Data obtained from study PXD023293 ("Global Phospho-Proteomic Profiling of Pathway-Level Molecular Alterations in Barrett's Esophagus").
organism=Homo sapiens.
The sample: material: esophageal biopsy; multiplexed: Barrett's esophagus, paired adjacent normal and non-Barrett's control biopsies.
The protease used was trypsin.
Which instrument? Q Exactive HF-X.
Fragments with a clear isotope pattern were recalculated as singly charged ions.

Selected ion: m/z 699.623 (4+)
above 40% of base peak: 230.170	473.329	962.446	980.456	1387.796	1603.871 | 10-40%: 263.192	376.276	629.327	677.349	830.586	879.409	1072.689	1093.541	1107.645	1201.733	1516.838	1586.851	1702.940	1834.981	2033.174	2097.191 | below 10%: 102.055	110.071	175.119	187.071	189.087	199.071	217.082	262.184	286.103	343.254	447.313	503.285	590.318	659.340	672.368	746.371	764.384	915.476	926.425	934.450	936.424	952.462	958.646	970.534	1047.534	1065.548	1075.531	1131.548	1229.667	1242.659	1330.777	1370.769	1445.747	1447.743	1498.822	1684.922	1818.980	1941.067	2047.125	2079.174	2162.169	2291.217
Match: (tmt)-LC(cam)SSSDTLVSEGEENQK(tmt)PK(tmt)
Confidence in the match: 99%
Modified residues: a TMT 6/10/11-plex tag on the N-terminus, carbamidomethylation on C2, a TMT 6/10/11-plex tag on K17 and a TMT 6/10/11-plex tag on K19
Chemical formula: C109[13C]12H202N27[15N]3O42S
Calculated monoisotopic mass: 2794.4627 Da
Intensity explained: 74%
Backbone bonds with an ion: 18 of 18
Protein: Protein FAM83B (FAM83B, Q5T0W9)
Organism: Homo sapiens
Fragment matches:
1603.871	y10
980.456	b7
1387.796	y8
473.329	y2
962.446	b7-H2O
230.170	intact tag
879.409	b6
1702.940	y11
1093.541	b8
1516.838	y9
1201.733	y6
1072.689	y5
376.276	y1
1586.851	y10-NH3
677.349	b4
830.586	y3
764.384	b5
503.285	b2
1498.822	y9-H2O
1330.777	y7
1684.922	y11-H2O
590.318	b3
1075.531	b8-H2O
659.340	b4-H2O
958.646	y4
217.082	int DT
746.371	b5-H2O
343.254	b1
952.462	a7
199.071	int DT-H2O
102.055	immonium E
1065.548	a8
1370.769	y8-NH3
189.087	int DT-CO
187.071	int EG